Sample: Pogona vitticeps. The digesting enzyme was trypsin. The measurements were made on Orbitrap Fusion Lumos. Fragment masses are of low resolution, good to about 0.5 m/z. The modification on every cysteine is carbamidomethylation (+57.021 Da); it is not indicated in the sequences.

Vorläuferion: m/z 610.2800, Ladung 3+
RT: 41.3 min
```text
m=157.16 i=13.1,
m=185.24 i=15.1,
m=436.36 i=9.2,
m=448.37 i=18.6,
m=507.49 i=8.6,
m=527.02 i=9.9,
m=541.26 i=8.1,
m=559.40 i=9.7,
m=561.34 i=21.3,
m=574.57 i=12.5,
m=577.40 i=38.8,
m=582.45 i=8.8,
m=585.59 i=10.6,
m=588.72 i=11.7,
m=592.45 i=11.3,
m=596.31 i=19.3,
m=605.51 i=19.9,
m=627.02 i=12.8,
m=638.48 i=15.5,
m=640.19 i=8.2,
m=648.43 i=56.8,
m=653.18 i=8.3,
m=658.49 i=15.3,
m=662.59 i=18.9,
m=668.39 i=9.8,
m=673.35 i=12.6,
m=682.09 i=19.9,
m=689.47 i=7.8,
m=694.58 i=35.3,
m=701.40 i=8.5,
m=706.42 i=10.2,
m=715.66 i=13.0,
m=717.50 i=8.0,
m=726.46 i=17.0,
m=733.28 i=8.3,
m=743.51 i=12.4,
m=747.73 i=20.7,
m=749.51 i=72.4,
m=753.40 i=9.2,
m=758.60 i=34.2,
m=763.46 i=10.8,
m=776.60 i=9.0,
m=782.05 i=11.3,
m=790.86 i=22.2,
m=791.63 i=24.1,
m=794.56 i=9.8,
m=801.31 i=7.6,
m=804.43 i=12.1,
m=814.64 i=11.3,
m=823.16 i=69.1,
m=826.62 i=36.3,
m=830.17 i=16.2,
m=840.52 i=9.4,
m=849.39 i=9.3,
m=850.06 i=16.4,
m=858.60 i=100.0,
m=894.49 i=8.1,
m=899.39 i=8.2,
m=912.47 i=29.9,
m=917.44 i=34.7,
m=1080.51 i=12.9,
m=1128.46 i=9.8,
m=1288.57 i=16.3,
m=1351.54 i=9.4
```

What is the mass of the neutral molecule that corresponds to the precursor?
Neutral mass = 3 × (m/z − 1.00728) = 1827.818 Da.

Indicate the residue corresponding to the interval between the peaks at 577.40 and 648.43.
The match is alanine (A): gap 71.03, residue mass 71.04.

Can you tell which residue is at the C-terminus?
R, arginine.

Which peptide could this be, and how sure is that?
LGGNAKCSEYTAEICR, high

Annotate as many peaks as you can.
157.16 = y1-H2O, 448.37 = y3, 559.40 = y4-H2O, 577.40 = y4, 582.45 = b11-H2O^2, 627.02 = b12^2, 648.43 = y5, 701.40 = b7, 749.51 = y6, 801.31 = y13^2, 830.17 = y14^2, 858.60 = y15^2, 894.49 = y7-H2O, 912.47 = y7, 917.44 = b9, 1080.51 = b10, 1128.46 = y9, 1288.57 = y10